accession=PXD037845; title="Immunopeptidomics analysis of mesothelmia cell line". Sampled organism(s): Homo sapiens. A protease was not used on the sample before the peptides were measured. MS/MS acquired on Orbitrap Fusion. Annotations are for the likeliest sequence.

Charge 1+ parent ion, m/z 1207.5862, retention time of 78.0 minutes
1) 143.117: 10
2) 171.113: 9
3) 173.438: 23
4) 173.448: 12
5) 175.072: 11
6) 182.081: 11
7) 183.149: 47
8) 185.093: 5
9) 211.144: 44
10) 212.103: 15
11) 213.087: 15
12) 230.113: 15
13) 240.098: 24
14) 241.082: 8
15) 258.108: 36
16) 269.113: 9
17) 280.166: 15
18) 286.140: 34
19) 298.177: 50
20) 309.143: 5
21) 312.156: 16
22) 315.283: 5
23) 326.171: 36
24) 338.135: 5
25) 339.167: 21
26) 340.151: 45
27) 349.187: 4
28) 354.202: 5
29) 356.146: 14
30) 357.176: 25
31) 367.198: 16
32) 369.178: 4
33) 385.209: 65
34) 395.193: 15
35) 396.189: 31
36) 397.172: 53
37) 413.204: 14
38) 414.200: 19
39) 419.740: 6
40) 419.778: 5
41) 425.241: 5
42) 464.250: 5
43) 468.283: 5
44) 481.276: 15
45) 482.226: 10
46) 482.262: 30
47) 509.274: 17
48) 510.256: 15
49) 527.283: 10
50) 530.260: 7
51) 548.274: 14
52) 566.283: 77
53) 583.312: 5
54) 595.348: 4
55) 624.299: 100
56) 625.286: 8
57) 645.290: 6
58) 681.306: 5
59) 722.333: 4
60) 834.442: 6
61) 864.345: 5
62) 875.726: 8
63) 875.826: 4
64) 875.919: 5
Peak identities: 182.081 y1 +Y, 269.113 y2 +S, 356.146 y3 +S, 566.283 y5 +PL, 681.306 y6 +D, 258.108 b2 +QE, 357.176 b3 +V, 414.200 b4 +G, 527.283 b5 +I, 338.135 y3-H2O, 548.274 y5-H2O, 509.274 b5-H2O, 510.256 b5-NH3, 624.299 b6-H2O, 625.286 b6-NH3, 722.333 b7-NH3, 834.442 b8-H2O, 230.113 a2, 280.166 int(PLS-H2O), 286.140 int(EVG), 298.177 int(PLS), 326.171 int(IDP), 385.209 int(VGID), 413.204 int(DPLS)
Suggested sequence: QEVGIDPLSSY - 99%
PTMs: none
Chemical formula: C53H82N12O20
Calculated mass: 1206.5768 Da
Backbone bonds with an ion: 8 of 10
From protein: TBC1 domain family member 5 (TBC1D5, Q92609)
Location: 17-27
Organism: Homo sapiens
Neutral mass: 1206.579 Da
Residues the ladder does not order: Q1-E2, P7-L8